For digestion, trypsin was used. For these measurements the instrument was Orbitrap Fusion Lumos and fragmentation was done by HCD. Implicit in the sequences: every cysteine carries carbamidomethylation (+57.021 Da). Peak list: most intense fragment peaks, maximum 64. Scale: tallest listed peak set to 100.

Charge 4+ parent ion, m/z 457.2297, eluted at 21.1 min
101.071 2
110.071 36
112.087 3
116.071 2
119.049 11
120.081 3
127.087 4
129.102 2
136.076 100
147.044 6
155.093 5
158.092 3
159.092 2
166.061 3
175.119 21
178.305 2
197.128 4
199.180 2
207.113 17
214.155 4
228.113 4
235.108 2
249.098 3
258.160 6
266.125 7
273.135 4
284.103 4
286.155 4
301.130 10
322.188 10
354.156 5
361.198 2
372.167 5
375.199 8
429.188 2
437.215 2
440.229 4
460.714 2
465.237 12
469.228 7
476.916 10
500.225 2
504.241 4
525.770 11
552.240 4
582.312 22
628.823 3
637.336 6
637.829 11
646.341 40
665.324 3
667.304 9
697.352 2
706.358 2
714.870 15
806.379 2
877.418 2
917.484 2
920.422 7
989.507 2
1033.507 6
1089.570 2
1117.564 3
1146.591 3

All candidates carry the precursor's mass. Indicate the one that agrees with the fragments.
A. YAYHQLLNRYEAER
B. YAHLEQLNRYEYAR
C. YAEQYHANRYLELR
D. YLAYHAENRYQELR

A (YAYHQLLNRYEAER).

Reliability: secure
Peak identities: 175.119 = y1 | 375.199 = y3 | 504.241 = y4 | 667.304 = y5 | 469.228 = y7^2+ | 525.770 = y8^2+ | 582.312 = y9^2+ | 646.341 = y10^2+ | 714.870 = y11^2+ | 476.916 = y11^3+ | 235.108 = b2 | 158.092 = y1-NH3 | 806.379 = y6-NH3 | 920.422 = y7-NH3 | 460.714 = y7-NH3^2+ | 1033.507 = y8-NH3 | 1146.591 = y9-NH3 | 637.336 = y10-H2O^2+ | 637.829 = y10-NH3^2+ | 706.358 = y11-NH3^2+ | 207.113 = a2 | 266.125 = HQ internal | 273.135 = YH-CO internal | 301.130 = YH internal | 372.167 = AYH internal | 429.188 = YHQ internal | 500.225 = AYHQ internal | 101.071 = Imm-Q | 110.071 = Imm-H | 112.087 = Imm-R-NH3 | 136.076 = Imm-Y